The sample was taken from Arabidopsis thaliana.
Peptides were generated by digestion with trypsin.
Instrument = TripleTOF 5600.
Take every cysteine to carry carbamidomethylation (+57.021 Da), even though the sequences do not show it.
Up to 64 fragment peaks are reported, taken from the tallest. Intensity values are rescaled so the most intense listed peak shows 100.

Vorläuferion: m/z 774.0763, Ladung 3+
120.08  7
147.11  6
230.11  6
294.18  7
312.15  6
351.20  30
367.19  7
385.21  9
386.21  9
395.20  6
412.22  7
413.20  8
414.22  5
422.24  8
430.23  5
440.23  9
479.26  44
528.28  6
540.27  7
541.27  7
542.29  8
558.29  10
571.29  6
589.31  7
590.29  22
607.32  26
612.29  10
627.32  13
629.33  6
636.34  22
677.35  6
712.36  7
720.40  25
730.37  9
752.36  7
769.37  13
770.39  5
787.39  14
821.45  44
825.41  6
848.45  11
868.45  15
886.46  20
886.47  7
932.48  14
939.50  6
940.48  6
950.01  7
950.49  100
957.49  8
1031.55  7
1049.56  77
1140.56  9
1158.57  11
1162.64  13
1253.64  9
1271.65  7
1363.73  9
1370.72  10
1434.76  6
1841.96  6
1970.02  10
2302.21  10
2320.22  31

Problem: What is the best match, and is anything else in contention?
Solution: QTTVQATGVASNLVETIQGAGFK
Confidence in the match: confident

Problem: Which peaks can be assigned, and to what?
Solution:
950.49: y9+
1049.56: y10+
821.45: y8+
479.26: y5+
2320.22: prec+
351.20: y3+
607.32: y6+
720.40: y7+
590.29: y6-NH3+
886.46: b9+
868.45: b9-H2O+
787.39: b8+
932.48: y9-H2O+
1162.64: y11+
769.37: b8-H2O+
1158.57: b12+
612.29: b6-NH3+
1970.02: b20+
1370.72: b14+
558.29: b5+
1140.56: b12-H2O+
1253.64: b13-H2O+
730.37: b7+
1363.73: y13+
422.24: y4+
413.20: b4-NH3+
957.49: b10+
541.27: b5-NH3+
712.36: b7-H2O+
120.08: F immonium
1031.55: y10-H2O+
540.27: b5-H2O+
1271.65: b13+
294.18: y2+
412.22: b4-H2O+
629.33: b6+
940.48: b10-NH3+
147.11: y1+
1841.96: b18+
939.50: b10-H2O+
230.11: b2+
1434.76: y14+
430.23: b4+

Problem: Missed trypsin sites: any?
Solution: There are none.

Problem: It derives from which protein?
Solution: (thale cress) hypothetical protein (AXX17_At5g14380, A0A384L8F9), residues 140 to 162 (shared; other genes: 2).